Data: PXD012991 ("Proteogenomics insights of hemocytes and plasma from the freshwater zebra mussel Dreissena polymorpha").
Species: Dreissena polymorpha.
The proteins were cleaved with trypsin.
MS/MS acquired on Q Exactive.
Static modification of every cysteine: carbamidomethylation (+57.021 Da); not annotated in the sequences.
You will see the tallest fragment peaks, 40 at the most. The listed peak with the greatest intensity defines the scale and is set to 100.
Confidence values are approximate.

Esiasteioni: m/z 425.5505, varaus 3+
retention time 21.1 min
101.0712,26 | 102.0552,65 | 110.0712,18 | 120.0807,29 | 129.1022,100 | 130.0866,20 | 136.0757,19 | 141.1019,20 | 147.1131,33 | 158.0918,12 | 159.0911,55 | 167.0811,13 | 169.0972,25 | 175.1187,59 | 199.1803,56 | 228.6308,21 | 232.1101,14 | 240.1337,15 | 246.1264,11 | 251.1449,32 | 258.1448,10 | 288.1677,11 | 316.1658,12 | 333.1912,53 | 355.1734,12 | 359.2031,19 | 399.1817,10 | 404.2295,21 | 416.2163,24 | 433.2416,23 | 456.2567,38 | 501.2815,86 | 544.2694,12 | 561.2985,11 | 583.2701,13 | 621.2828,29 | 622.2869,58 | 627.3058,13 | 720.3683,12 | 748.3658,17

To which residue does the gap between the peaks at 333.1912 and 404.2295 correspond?
The spacing of 71.0383 matches alanine (A), whose residue mass is 71.0371.

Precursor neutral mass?
Using (m/z − 1.00728) × 3, the mass is 1273.630 Da.

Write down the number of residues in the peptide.
Its length is 11 residues.

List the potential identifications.
KESAQTEPAWK, near certain, 99%

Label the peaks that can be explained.
imm(Q): 101.0712
imm(E): 102.0552
y1-H2O: 129.1022
y1-NH3: 130.0866
y1: 147.1131
imm(W): 159.0911
b2-H2O: 240.1337
y4²⁺: 251.1449
b2: 258.1448
y2-NH3: 316.1658
y2: 333.1912
y3: 404.2295
b4: 416.2163
y4: 501.2815
b5: 544.2694
b6-H2O: 627.3058

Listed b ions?
b2, b4 and b5.

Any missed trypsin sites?
1 altogether: after K1.

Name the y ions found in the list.
y1, y2, y3 and y4.